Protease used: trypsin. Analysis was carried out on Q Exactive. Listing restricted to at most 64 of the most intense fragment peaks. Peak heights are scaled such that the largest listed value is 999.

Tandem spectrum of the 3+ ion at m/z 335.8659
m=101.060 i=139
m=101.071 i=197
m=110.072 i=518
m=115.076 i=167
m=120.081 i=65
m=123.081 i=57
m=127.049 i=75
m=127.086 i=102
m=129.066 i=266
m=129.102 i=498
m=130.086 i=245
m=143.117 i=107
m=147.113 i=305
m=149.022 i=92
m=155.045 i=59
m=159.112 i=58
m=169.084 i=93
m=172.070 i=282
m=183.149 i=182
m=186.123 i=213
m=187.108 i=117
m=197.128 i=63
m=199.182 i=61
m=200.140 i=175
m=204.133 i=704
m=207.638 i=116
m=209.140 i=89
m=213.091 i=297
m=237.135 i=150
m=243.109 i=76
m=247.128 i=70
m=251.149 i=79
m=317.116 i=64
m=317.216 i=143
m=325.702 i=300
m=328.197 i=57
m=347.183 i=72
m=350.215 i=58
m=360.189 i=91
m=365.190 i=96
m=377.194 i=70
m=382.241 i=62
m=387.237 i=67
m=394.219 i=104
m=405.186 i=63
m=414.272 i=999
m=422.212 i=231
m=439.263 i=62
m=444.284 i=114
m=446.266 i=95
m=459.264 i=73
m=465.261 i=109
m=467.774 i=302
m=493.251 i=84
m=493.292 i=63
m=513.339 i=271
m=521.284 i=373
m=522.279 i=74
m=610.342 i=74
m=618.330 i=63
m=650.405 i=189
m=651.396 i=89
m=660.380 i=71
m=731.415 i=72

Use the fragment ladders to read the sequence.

Neutral precursor mass: 1004.576 Da, from m/z 335.8659 at charge 3+.

y ladder as read from the C-terminus, with water plus a proton (19.018) as the base:
y1 147.113: +128.095 = K
y2 204.133: +57.020 = G
y3 317.216: +113.083 = L/I
y4 414.272: +97.056 = P
y5 513.339: +99.067 = V
y6 650.405: +137.066 = H
Gap from the last y ion to MH+: 355.18 = an open gap

The b ladder begins at 1.007 (a proton) and is read from the N-terminus:
b? 129.066: +128.059 = a gap, perhaps Q, or A + G
b? 243.109: +114.043 = N
b? 493.251: +250.142 = a gap, perhaps H + L/I

From b 243.109, y 650.405 and the neutral mass: 113.08 = L/I

Putting the steps together: {128.059}NLHVPLGK. This is not a full sequence. Any L could be I.

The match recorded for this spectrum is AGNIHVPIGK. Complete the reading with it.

128.059 Da is AG, whose residues add up to 128.059.
Whole peptide: calculated 1004.577 Da, measured 1004.576.

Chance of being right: 99%
Marked peaks:
| m/z | ion |
|---|---|
| 147.113 | y1 |
| 204.133 | y2 |
| 317.216 | y3 |
| 159.112 | y3 2+ |
| 414.272 | y4 |
| 207.638 | y4 2+ |
| 513.339 | y5 |
| 650.405 | y6 |
| 325.702 | y6 2+ |
| 382.241 | y7 2+ |
| 439.263 | y8 2+ |
| 467.774 | y9 2+ |
| 129.066 | b2 |
| 243.109 | b3 |
| 493.251 | b5 |
| 247.128 | b5 2+ |
| 129.102 | y1-H2O |
| 130.086 | y1-NH3 |
| 186.123 | y2-H2O |
| 187.108 | y2-NH3 |
| 459.264 | y9-NH3 2+ |
| 101.071 | a2 |
| 172.070 | internal-GN |
| 197.128 | internal-VP |
| 209.140 | internal-HV-CO |
| 237.135 | internal-HV |
| 251.149 | internal-IH |
| 350.215 | internal-IHV |
| 365.190 | internal-NIH |
| 422.212 | internal-GNIH |
| 110.072 | immonium H |